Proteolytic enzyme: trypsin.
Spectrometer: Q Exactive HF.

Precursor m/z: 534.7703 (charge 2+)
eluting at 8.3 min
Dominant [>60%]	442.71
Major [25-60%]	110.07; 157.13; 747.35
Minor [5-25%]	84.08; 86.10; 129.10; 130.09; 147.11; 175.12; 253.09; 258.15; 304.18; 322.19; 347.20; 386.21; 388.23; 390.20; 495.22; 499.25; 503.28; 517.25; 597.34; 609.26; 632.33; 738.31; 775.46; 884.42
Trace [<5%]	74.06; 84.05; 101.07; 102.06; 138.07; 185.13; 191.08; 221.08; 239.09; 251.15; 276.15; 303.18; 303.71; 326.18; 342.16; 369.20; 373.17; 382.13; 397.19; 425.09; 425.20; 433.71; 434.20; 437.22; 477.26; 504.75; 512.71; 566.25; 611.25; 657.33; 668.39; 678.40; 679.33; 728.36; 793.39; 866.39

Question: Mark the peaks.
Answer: [(147.11, "y1 +K"), (276.15, "y2 +E"), (390.20, "y3 +N"), (503.28, "y4 +L"), (632.33, "y5 +E"), (747.35, "y6 +D"), (884.42, "y7 +H"), (442.71, "y7++"), (499.25, "y8++ +I"), (185.13, "b2 +AI"), (322.19, "b3 +H"), (437.22, "b4 +D"), (566.25, "b5 +E"), (679.33, "b6 +L"), (793.39, "b7 +N"), (397.19, "b7++"), (129.10, "y1-H2O"), (130.09, "y1-NH3"), (258.15, "y2-H2O"), (373.17, "y3-NH3"), (866.39, "y7-H2O"), (433.71, "y7-H2O++"), (434.20, "y7-NH3++"), (304.18, "b3-H2O"), (157.13, "a2"), (251.15, "IH internal"), (253.09, "HD internal"), (382.13, "HDE internal"), (495.22, "IHDE internal"), (84.05, "imm. E-H2O"), (84.08, "imm. K-NH3"), (86.10, "imm. L/I"), (102.06, "imm. E"), (110.07, "imm. H")]

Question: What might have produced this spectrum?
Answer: AIHDELNEK
Chance of being right: 99%
Could also be: none

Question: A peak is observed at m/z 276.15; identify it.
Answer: The annotation at m/z 276.15 is y2, which stands for the last 2 residues (EK), charge 1+.

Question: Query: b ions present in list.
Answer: b2, b3, b4, b5, b6 and b7.

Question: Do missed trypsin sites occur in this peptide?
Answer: No, none.